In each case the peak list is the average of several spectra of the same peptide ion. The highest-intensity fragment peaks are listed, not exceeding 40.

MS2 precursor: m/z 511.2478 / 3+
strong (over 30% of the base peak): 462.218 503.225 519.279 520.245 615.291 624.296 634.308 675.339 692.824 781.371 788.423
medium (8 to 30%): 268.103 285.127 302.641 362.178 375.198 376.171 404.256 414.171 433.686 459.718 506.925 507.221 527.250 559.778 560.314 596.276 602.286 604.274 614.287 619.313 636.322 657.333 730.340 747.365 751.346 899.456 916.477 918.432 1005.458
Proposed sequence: FHELSHFDDTKR - firm, 99%
Modifications: none
Monoisotopic mass: 1530.7215 Da
Explained intensity: 67%
Order not fixed by the main ion series: T10-R12
Marked peaks:
ion	m/z
b2	285.127
b6++	376.171
y3	404.256
b3	414.171
y7++	459.718
y11+++	462.218
y8++	503.225
b8++	507.221
y4	519.279
b4	527.250
y9++	559.778
b5-H2O	596.276
b5	614.287
y10-H2O++	615.291
y10++	624.296
y5	634.308
y11++	692.824
b6	751.346
y6	781.371
y7	918.432
y8	1005.458

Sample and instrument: The origin of the sample is Zea mays. For these spectra the fragmentation method was CID.